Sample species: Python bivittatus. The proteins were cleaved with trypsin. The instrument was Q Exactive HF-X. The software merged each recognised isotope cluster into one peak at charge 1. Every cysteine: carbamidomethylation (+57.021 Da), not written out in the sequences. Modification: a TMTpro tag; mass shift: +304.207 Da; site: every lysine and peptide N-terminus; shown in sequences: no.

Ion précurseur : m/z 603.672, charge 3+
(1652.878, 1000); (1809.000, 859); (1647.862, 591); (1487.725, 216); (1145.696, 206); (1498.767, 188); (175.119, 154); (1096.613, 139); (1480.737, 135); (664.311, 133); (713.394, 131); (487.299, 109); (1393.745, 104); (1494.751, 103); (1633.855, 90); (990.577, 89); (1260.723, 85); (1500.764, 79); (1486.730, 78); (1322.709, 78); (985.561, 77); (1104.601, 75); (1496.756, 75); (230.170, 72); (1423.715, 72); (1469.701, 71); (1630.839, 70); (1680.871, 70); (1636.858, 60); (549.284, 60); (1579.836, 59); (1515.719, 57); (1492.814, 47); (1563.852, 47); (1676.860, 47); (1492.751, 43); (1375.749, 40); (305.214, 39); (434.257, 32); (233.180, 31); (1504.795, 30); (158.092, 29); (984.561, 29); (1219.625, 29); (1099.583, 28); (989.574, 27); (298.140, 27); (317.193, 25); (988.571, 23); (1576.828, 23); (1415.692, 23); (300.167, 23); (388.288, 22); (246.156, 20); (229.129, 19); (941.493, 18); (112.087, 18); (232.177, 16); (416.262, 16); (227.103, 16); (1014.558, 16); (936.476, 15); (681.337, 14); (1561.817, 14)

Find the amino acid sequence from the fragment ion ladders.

The precursor sits at m/z 603.672 with charge 3+, so the neutral mass is 1807.994 Da.

From a start of water plus a proton (19.018), the y ions read from the C-terminal end:
y1 175.119: +156.101 = R
y2 246.156: +71.037 = A
y3 317.193: +71.037 = A
y4 416.262: +99.069 = V
y5 487.299: +71.037 = A
y7 713.394: +226.095 = a mass that would fit E + P
y8 1145.696: +432.302 = K(+304.21)
y9 1260.723: +115.027 = D
y10 1375.749: +115.026 = D
MH+ - last y ion: 433.25 = E with the terminal +304.21

b series from the N-terminal end, starting value H+ (1.007):
b1 434.257: +433.250 = E with the terminal +304.21
b2 549.284: +115.027 = D
b3 664.311: +115.027 = D
b4 1096.613: +432.302 = K(+304.21)
b6 1322.709: +226.096 = a mass that would fit E + P
b7 1393.745: +71.036 = A
b8 1492.814: +99.069 = V
b9 1563.852: +71.038 = A
Remaining mass between the last b ion and MH+ - H2O: 227.14 = a mass that would fit A + R, or L/I + N, or Q + V

That gives EDDK<gap 226.096>AVAAR; these steps do not settle the rest.

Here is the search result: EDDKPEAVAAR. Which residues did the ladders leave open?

- PE: calculated 226.095, observed 226.096
Peptide mass: 1807.993 Da (calculated).

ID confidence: confident
Annotation:
mz,ion
112.087,imm R-NH3
158.092,y1-NH3
175.119,y1
229.129,y2-NH3
246.156,y2
298.140,PEA internal
300.167,y3-NH3
305.214,tag ion
317.193,y3
416.262,y4
434.257,b1
487.299,y5
549.284,b2
664.311,b3
713.394,y7
1096.613,b4
1145.696,y8
1260.723,y9
1322.709,b6
1375.749,y10
1393.745,b7
1492.814,b8
1563.852,b9
1809.000,parent